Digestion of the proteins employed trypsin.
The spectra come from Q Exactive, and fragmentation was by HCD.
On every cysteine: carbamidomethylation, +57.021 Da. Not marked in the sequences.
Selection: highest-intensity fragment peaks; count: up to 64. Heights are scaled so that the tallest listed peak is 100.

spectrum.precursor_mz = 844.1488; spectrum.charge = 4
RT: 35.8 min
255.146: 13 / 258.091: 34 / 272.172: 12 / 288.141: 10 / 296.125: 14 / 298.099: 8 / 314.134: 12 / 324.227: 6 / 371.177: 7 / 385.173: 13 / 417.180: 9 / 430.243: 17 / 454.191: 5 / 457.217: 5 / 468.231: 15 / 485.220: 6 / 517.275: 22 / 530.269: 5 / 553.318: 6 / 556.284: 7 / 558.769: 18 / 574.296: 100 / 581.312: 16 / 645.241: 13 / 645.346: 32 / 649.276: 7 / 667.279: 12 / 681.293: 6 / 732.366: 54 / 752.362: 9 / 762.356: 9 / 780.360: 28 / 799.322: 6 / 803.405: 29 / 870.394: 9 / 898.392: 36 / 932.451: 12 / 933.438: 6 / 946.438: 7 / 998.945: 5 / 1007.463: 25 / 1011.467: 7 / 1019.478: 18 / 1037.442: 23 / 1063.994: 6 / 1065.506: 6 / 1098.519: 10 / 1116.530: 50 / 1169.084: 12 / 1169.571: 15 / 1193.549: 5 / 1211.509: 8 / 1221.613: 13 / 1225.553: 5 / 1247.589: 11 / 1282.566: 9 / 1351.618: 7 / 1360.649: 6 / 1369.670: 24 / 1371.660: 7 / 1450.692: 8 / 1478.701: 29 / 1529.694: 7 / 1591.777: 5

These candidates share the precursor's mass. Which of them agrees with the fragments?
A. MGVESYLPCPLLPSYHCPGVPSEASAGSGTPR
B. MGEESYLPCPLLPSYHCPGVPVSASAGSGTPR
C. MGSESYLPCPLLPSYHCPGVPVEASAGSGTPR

The answer is A. Per candidate, the matched b and y ions number 22 for A, 7 for B and 7 for C.

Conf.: 99%
Peak identities: y6+ at 574.296 | y8+ at 732.366 | y12+ at 1116.530 | int. PC at 258.091 | y9+ at 803.405 | b7+ at 780.360 | y20++ at 1007.463 | y15+ at 1369.670 | b9+ at 1037.442 | y5+ at 517.275 | y12++ at 558.769 | y11+ at 1019.478 | y4+ at 430.243 | int. PCPLL at 581.312 | int. LPCP at 468.231 | int. PSE-H2O at 296.125 | y2-NH3+ at 255.146 | int. PSEA at 385.173 | int. PSE at 314.134 | y10+ at 932.451 | b6+ at 667.279 | y2+ at 272.172 | y23++ at 1169.084 | b11+ at 1247.589 | y12-H2O+ at 1098.519 | b3+ at 288.141 | b4+ at 417.180 | b7-H2O+ at 762.356 | a7+ at 752.362 | int. HC at 298.099 | b6-H2O+ at 649.276 | y6-H2O+ at 556.284 | y16+ at 1529.694 | int. LPC at 371.177 | y21++ at 1063.994 | int. PLL at 324.227 | b12+ at 1360.649 | y20-NH3++ at 998.945